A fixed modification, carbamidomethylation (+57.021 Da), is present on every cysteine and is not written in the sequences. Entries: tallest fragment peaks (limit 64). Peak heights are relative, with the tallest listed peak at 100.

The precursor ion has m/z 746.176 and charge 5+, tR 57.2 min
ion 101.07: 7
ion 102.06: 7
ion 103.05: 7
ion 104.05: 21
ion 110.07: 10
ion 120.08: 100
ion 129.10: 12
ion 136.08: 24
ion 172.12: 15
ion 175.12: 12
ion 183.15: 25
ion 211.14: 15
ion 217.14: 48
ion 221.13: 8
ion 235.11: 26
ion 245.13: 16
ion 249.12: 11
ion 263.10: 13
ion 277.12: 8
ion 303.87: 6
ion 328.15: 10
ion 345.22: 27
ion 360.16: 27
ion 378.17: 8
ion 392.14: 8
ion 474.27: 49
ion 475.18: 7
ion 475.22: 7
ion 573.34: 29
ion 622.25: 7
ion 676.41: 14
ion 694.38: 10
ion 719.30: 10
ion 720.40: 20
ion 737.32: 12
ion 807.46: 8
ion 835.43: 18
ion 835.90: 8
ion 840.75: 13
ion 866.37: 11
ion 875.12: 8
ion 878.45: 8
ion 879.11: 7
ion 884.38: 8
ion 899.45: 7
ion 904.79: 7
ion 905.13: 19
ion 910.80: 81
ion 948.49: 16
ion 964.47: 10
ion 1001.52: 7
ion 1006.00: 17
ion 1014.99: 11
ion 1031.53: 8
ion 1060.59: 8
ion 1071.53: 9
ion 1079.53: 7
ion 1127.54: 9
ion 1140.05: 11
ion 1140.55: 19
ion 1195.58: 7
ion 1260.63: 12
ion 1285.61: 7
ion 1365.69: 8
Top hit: MLDFETFLPILQHISRN[Deamidated]KEQGTYEDFVEGLR (0.70) / MLDFETFLPILQHISR[Deamidated]NKEQGTYEDFVEGLR (0.20) / MLDFETFLPILQHISRNKEQ[Deamidated]GTYEDFVEGLR (0.10)
Assignments (best match): {"Imm-F": 120.08, "y23^3+": 910.80, "y4": 474.27, "a2": 217.14, "y5": 573.34, "y3": 345.22, "b3": 360.16, "internal-DF-28": 235.11, "internal-LP-28": 183.15, "Imm-Y": 136.08, "Imm-M": 104.05, "y6": 720.40, "y19^2+ M+1": 1140.55, "y7": 835.43, "y24^3+": 948.49, "b2": 245.13, "internal-LP": 211.14, "y21^3+": 840.75, "internal-DF": 263.10, "y21^2+": 1260.63, "y1": 175.12, "b6": 737.32, "y17^2+": 1014.99, "b7-18": 866.37, "y19^2+": 1140.05, "internal-TF": 249.12, "y8": 964.47, "Imm-H": 110.07, "b6-18": 719.30, "y9": 1127.54, "y18^2+": 1071.53, "b7": 884.38, "y23^2+": 1365.69, "y14^2+": 835.90, "internal-DFE": 392.14, "y22^3+": 878.45, "internal-TF-28": 221.13, "internal-FET": 378.17, "internal-FE": 277.12, "y11": 1285.61, "y20-17^2+": 1195.58, "Imm-Q": 101.07, "Imm-E": 102.06}

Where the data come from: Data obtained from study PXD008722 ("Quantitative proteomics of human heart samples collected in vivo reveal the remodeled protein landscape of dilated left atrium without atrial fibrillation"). The sample under study is from Homo sapiens. Experimental condition: material: right atrium biopsy; clinical group: mitral valve regurgitation; fraction: 5. Enzyme used for proteolysis: trypsin. Run on Q Exactive, fragmented with HCD.